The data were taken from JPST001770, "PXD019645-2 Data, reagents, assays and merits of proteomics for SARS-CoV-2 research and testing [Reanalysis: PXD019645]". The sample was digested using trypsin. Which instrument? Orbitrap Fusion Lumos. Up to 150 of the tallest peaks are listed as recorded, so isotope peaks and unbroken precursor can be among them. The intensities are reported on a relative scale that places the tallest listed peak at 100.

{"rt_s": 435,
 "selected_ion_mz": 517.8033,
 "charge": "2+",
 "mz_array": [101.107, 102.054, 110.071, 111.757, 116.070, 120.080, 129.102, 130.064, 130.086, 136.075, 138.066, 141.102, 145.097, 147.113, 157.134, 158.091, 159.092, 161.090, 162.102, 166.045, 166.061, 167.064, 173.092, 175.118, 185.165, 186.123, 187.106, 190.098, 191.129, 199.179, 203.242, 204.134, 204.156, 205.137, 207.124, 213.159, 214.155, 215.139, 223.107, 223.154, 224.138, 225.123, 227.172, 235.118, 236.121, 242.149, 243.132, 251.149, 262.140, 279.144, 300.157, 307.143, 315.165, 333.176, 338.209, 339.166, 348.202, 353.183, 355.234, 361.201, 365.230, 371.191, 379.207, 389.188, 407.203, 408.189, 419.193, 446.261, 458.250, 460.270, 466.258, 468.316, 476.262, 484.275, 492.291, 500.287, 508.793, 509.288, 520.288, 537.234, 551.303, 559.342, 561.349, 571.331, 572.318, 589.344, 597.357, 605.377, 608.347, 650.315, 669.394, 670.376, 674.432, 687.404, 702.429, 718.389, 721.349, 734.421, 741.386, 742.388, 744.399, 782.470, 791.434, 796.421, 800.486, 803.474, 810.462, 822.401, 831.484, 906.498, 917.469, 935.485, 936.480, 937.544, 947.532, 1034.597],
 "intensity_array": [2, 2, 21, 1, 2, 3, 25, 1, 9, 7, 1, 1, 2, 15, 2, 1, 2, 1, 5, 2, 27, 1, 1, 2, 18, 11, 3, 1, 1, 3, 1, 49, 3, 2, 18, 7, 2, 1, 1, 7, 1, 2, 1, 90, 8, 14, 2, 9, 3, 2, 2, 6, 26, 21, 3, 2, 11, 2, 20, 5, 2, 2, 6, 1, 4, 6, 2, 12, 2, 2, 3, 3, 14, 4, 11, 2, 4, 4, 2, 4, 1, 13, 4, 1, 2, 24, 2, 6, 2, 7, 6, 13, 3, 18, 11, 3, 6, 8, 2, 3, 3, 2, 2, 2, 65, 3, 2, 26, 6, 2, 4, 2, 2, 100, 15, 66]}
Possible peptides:
- HPIQITTPK (confident, 99%)
PTMs: none; Monoisotopic mass: 1033.5920 Da; Matched intensity: 46%; Residues whose order the peaks leave open: H1-P2
Assigned peaks: b2 235.118, parent 1034.597, y7 800.486, y1-18 129.102, b5 589.344, imm(H) 110.071, int IQI 355.234, y6 687.404, a2 207.124, y1 147.113, b4 476.262, y6-17 670.376, y5 559.342, y4 446.261, b3 348.202, y1-17 130.086, b2 iso1 236.121, y6-18 669.394, parent-18^2+ 508.793, a5 561.349, parent-17^2+ 509.288, b4-18 458.250, b5-17 572.318, int TTP 300.157, b7 791.434, imm(K) 101.107, y7-18 782.470, b5-18 571.331